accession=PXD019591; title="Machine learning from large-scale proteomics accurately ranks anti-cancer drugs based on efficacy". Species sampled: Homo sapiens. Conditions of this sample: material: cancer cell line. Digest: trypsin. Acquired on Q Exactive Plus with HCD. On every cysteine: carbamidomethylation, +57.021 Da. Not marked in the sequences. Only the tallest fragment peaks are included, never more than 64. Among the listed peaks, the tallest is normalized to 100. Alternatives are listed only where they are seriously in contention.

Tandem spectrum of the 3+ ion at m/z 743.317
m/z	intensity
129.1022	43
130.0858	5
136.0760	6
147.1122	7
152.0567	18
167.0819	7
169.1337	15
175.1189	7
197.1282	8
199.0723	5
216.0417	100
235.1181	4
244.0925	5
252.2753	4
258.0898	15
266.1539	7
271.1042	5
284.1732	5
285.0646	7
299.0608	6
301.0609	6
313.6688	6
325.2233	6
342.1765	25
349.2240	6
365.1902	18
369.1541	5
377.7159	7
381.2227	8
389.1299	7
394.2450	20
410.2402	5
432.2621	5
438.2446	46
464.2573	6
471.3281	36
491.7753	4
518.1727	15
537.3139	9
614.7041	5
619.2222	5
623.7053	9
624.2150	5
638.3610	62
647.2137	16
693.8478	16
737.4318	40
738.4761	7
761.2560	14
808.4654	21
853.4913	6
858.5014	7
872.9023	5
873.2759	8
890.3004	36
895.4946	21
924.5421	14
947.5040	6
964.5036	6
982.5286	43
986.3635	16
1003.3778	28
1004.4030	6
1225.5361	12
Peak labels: y1-H2O = 129.1022, y1-NH3 = 130.0858, immonium Y = 136.0760, y1 = 147.1122, immonium Y(ph) = 216.0417, internal PH = 235.1181, internal EN = 244.0925, b2 = 258.0898, y2 = 284.1732, y3 = 381.2227, b3 = 389.1299, y4 = 438.2446, b4 = 518.1727, y5 = 537.3139, a5 = 619.2222, y6 = 638.3610, b5 = 647.2137, y7 = 737.4318, b6 = 761.2560, y8 = 808.4654, b7-NH3 = 873.2759, b7 = 890.3004, y9 = 895.4946, y10 = 982.5286, b8-NH3 = 986.3635, b8 = 1003.3778
Call: PCMEENELY(ph)SSAVTVGPHK 98%
Calculated mass: 2226.9327 Da | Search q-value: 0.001 | Organism: Homo sapiens | Precursor neutral mass: 2226.929 Da | Stretches of unproven order: P1-C2